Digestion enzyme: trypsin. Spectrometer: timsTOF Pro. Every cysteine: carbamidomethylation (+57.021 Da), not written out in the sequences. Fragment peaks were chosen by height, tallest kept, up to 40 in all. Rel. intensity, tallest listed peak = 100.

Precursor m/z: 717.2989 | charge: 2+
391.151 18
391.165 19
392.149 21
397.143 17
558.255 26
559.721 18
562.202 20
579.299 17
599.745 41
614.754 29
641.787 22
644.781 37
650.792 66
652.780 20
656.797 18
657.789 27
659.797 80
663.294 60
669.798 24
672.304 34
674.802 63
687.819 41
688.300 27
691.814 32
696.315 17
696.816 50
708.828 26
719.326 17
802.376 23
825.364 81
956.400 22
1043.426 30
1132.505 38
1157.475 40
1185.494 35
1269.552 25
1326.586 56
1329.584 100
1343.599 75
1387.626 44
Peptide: FENSMMDMGFPK
Estimated probability: 90%
Formula: C62H92N14O19S3; Bonds covered: 5 of 11; Residues the ladder does not order: F1-E2, M6-D7, M8-K12
Fragment assignments:
- 579.299: y5
- 825.364: y7
- 956.400: y8
- 1043.426: y9
- 1157.475: y10
- 391.165: b3